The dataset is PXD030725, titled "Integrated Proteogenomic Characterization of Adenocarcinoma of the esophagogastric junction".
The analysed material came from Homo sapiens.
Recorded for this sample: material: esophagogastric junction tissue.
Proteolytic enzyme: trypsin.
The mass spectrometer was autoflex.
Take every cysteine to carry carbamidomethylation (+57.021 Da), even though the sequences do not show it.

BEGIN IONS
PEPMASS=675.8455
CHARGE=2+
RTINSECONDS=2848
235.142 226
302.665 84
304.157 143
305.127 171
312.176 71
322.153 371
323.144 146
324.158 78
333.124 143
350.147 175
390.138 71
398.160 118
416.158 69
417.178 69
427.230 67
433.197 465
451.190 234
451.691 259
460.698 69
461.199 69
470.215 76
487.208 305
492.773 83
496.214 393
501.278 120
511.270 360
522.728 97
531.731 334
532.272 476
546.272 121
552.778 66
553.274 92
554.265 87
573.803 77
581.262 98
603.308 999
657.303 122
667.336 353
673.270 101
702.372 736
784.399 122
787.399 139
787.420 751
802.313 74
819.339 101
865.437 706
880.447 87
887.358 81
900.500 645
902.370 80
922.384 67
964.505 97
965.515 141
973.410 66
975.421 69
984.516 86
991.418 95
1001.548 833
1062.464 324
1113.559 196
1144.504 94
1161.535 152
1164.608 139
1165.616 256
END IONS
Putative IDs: {"WYTLLYQAHR": 0.99}
PTMs: none
Formula: C65H91N17O15
Calculated monoisotopic mass: 1349.6881 Da
Precursor mass error: -8.6 ppm
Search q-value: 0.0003
Protein: Neutral alpha-glucosidase AB (GANAB, Q14697)
Position in protein: 711-720
Protein's organism: Homo sapiens
What each peak is:
m/z 312.176: y(2)
m/z 511.270: y(4)
m/z 787.420: y(6)
m/z 900.500: y(7)
m/z 1001.548: y(8)
m/z 501.278: y(8)++
m/z 1164.608: y(9)
m/z 350.147: b(2)
m/z 451.190: b(3)
m/z 657.303: y(5)-NH3
m/z 984.516: y(8)-NH3
m/z 573.803: y(9)-H2O++
m/z 546.272: b(4)-H2O
m/z 322.153: a(2)
m/z 667.336: p-NH3++